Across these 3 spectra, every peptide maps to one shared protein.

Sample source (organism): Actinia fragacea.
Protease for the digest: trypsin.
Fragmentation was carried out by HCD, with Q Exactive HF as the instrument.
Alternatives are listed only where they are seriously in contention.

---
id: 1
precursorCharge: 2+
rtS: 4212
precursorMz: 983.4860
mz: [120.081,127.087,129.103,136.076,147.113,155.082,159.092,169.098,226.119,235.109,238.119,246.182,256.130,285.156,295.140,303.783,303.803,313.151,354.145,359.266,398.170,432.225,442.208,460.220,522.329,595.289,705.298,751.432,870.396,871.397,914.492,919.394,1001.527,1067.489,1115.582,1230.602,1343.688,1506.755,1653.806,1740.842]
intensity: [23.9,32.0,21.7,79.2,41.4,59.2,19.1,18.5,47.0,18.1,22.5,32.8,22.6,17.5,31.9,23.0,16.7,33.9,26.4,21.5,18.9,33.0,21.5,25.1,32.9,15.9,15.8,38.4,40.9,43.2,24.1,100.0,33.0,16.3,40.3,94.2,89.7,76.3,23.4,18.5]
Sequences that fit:
- GPASFYLDNSYTQYLVK, probability 0.99
Annotation: 120.08: Imm-F, 127.09: a2, 129.10: y1-18, 136.08: Imm-Y, 147.11: y1, 155.08: b2, 169.10: int. PA, 226.12: b3, 235.11: int. SF, 238.12: int. PAS-18, 246.18: y2, 256.13: int. PAS, 285.16: a4, 295.14: b4-18, 313.15: b4, 359.27: y3, 398.17: int. SFY, 432.23: a5, 442.21: b5-18, 460.22: b5, 522.33: y4, 751.43: y6, 914.49: y7, 1001.53: y8, 1115.58: y9, 1230.60: y10, 1343.69: y11, 1506.76: y12, 1653.81: y13, 1740.84: y14

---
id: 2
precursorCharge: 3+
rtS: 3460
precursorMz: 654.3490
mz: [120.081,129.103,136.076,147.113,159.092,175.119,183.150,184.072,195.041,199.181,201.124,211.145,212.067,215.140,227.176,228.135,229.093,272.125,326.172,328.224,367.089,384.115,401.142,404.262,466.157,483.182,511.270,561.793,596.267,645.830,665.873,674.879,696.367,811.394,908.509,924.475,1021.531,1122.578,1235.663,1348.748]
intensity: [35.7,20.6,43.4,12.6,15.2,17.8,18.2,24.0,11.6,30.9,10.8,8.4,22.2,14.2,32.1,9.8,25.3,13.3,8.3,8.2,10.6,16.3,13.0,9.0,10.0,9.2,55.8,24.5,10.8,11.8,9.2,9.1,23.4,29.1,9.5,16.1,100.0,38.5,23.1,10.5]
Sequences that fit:
- NNGDVILLTPLDYETKR, probability 0.99
Annotation: 136.08: Imm-Y, 175.12: y1, 183.15: int. PL-28, 199.18: int. IL-28, 211.15: int. PL, 212.07: b2-17, 215.14: int. LT, 227.18: int. IL, 229.09: b2, 272.13: int. GDV, 326.17: int. PLD, 328.22: int. LLT, 384.12: b4-17, 401.14: b4, 404.26: y3, 483.18: b5-17, 511.27: y8^2, 561.79: y9^2, 596.27: b6-17, 665.87: y11-18^2, 674.88: y11^2, 696.37: y5, 811.39: y6, 924.48: y7, 1021.53: y8, 1122.58: y9, 1235.66: y10, 1348.75: y11

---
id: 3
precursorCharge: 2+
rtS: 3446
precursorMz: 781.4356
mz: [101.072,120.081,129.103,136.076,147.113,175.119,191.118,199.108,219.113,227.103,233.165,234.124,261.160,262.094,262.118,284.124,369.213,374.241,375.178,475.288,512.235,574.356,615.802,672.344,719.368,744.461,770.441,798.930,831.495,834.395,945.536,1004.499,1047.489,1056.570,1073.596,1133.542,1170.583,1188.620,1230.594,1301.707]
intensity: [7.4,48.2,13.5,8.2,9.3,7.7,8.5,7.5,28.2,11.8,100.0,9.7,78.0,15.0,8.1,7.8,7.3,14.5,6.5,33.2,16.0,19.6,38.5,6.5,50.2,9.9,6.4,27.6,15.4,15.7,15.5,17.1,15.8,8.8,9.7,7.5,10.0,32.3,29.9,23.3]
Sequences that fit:
- FIIDQNSGIVTLNK, probability 0.99
Annotation: 101.07: Imm-Q, 120.08: Imm-F, 129.10: y1-18, 147.11: y1, 233.17: a2, 261.16: b2, 374.24: b3, 475.29: y4, 574.36: y5, 744.46: y7, 831.50: y8, 945.54: y9, 1056.57: y10-17, 1073.60: y10, 1188.62: b11, 1301.71: b12

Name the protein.
Protocadherin-like protein (LOC116305383, A0A6P8IZC5, Actinia tenebrosa).